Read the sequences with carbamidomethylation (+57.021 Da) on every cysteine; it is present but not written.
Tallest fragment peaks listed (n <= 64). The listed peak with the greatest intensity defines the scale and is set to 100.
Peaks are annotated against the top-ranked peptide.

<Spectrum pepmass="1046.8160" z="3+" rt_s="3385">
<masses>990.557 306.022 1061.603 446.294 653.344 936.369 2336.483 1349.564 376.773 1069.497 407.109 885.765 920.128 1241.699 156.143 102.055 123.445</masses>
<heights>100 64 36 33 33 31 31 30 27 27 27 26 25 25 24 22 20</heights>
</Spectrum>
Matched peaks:
* 446.294 = y4
* 990.557 = y9
* 1061.603 = y10
* 653.344 = y12(2+)
* 407.109 = b3
* 102.055 = imm(E)
Proposed peptide: MDCQETPEGYKVMYTPM(+15.99)APGNYLISVK
ID confidence: 0.55
Neutral mass: 3137.426 Da

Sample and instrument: The sample material stems from Homo sapiens. Conditions of this sample: run type: fraction series; material: kidney cortex biopsy, pooled; fraction: gel slice 04. Proteins were digested with trypsin. Spectra from Q Exactive HF.